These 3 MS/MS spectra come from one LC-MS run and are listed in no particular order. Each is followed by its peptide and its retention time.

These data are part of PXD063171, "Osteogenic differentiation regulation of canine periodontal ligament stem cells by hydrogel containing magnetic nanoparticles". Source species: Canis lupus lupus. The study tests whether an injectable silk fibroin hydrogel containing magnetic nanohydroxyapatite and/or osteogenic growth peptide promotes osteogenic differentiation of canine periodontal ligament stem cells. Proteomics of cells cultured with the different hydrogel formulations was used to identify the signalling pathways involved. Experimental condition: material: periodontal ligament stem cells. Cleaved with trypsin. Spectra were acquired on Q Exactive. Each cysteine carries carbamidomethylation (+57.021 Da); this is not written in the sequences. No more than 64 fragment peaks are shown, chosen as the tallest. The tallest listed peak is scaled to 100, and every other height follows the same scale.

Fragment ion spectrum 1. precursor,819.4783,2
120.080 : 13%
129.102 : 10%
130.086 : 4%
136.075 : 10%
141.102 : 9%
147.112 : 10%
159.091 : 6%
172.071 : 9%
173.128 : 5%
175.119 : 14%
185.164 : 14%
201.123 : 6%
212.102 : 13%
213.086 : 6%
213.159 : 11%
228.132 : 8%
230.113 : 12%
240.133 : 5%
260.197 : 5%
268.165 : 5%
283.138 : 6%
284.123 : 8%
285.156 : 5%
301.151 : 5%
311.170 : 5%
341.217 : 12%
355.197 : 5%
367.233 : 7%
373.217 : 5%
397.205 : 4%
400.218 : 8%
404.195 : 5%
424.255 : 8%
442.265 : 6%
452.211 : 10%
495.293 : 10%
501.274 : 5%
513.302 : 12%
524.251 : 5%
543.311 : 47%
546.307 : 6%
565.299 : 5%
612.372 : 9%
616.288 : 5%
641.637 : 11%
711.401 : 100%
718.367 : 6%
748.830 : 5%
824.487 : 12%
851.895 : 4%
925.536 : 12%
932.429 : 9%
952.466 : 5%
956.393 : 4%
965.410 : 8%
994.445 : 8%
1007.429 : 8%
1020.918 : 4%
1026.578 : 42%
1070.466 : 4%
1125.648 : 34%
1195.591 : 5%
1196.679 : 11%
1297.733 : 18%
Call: LVQTAVTTIPAPADLK, probability 99%
Fragment matches: [(129.102, "y1-H2O"), (130.086, "y1-NH3"), (147.112, "y1"), (173.128, "internal VT-CO"), (185.164, "a2"), (201.123, "internal VT"), (212.102, "internal QT-H2O"), (213.159, "b2"), (228.132, "internal VQ"), (230.113, "internal QT"), (240.133, "internal APA"), (260.197, "y2"), (283.138, "internal QTA-H2O"), (284.123, "internal PAD"), (301.151, "internal QTA"), (341.217, "b3"), (397.205, "internal PADL"), (400.218, "internal VQTA"), (424.255, "b4-H2O"), (442.265, "b4"), (452.211, "internal PAPAD"), (495.293, "b5-H2O"), (513.302, "b5"), (543.311, "y5"), (565.299, "internal PAPADL"), (612.372, "b6"), (711.401, "y7"), (824.487, "y8"), (925.536, "y9"), (1026.578, "y10"), (1125.648, "y11"), (1196.679, "y12"), (1297.733, "y13")]
Eluted at 26.4 min

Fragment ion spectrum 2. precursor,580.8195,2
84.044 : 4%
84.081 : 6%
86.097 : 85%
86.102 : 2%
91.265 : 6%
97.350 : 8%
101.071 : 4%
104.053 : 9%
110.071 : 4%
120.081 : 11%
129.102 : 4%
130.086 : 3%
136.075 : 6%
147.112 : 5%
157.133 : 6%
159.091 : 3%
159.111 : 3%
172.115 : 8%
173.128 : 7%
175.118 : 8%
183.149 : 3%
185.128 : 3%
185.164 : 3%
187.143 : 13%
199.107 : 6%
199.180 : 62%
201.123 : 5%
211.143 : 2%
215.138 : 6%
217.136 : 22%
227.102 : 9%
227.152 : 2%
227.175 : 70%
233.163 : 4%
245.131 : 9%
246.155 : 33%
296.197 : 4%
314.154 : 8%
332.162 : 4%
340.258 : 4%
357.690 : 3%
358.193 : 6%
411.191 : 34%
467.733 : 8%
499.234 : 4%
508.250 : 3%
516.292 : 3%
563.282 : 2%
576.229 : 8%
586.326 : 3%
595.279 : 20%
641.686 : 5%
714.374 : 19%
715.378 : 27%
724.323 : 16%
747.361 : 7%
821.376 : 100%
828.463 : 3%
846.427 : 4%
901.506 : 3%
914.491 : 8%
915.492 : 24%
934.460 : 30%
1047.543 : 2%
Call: LILPESFDAR, probability 99%
Fragment matches: [(84.044, "imm. E-H2O"), (86.097, "imm. L/I"), (120.081, "imm. F"), (175.118, "y1"), (183.149, "internal LP-CO"), (199.107, "internal PE-CO"), (199.180, "a2"), (211.143, "internal LP"), (227.102, "internal PE"), (227.175, "b2"), (246.155, "y2"), (340.258, "b3"), (411.191, "y7++"), (467.733, "y8++"), (508.250, "y4"), (576.229, "internal PESFD"), (595.279, "y5"), (724.323, "y6"), (821.376, "y7"), (934.460, "y8"), (1047.543, "y9")]
Eluted at 28.0 min

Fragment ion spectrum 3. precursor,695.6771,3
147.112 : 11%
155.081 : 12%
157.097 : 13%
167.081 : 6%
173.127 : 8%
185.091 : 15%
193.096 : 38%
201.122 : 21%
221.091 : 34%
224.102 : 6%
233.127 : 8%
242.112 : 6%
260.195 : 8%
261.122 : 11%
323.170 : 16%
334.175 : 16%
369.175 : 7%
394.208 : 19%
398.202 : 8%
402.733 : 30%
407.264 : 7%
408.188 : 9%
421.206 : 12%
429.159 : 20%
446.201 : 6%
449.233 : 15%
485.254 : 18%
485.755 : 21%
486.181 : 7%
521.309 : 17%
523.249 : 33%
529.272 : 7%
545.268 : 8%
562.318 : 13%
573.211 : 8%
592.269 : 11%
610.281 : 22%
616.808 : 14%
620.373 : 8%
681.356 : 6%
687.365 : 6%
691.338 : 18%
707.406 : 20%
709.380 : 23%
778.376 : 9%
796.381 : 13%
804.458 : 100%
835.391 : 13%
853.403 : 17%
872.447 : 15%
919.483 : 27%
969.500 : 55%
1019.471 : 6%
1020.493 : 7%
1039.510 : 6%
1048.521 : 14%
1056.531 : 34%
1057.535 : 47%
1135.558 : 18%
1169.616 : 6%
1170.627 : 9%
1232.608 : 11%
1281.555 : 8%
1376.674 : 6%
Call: PGPAAESVSGPSEDPSVNFLK, probability 99%
Fragment matches: [(147.112, "y1"), (155.081, "b2"), (157.097, "internal PS-CO"), (167.081, "internal PS-H2O"), (185.091, "internal PS"), (224.102, "internal SGP-H2O"), (242.112, "internal SGP"), (260.195, "y2"), (323.170, "b4"), (369.175, "internal PAAE"), (394.208, "b5"), (398.202, "internal PSVN"), (402.733, "y7++"), (407.264, "y3"), (429.159, "internal PSED"), (521.309, "y4"), (523.249, "b6"), (545.268, "internal PSVNF"), (592.269, "b7-H2O"), (610.281, "b7"), (616.808, "y11++"), (620.373, "y5"), (691.338, "b8-H2O"), (707.406, "y6"), (778.376, "b9-H2O"), (796.381, "b9"), (804.458, "y7"), (835.391, "b10-H2O"), (853.403, "b10"), (919.483, "y8"), (1019.471, "b12-H2O"), (1048.521, "y9"), (1135.558, "y10"), (1232.608, "y11"), (1281.555, "b14"), (1376.674, "y13")]
Eluted at 25.6 min